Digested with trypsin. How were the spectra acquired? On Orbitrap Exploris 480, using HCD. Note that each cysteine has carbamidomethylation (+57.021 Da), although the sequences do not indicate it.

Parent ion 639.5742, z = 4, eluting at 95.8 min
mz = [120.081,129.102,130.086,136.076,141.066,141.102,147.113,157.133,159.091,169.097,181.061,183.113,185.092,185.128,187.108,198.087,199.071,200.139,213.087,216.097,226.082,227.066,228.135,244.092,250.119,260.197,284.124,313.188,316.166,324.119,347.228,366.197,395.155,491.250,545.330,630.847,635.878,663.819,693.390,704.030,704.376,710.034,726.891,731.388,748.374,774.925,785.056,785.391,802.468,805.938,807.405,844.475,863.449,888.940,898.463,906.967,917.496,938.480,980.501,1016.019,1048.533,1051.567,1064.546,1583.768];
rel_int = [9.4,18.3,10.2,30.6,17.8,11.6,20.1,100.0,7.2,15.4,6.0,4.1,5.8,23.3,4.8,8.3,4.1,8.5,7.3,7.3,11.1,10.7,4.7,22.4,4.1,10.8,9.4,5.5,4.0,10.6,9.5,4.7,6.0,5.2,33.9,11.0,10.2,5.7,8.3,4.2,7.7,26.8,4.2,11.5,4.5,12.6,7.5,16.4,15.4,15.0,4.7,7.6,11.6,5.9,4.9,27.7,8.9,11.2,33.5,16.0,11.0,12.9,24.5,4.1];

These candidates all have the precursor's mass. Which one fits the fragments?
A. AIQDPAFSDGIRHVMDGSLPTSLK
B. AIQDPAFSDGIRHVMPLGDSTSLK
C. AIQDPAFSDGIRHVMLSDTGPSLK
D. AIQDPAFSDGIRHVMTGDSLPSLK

A

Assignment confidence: fairly confident
Marked peaks: 120.081 is imm F, 129.102 is y1-H2O, 130.086 is y1-NH3, 141.102 is int. PA-CO, 147.113 is y1, 157.133 is a2, 169.097 is int. PA, 185.092 is int. DP-CO, 185.128 is b2, 213.087 is int. DP, 216.097 is int. QD-CO, 244.092 is int. QD, 260.197 is y2, 284.124 is int. DPA, 313.188 is b3, 316.166 is int. PAF, 347.228 is y3, 545.330 is y5, 710.034 is y20 3+, 748.374 is y21 3+, 802.468 is y8, 805.938 is y15 2+, 863.449 is y16 2+, 906.967 is y17 2+, 917.496 is y9, 980.501 is y18 2+, 1016.019 is y19 2+, 1048.533 is y10, 1064.546 is y20 2+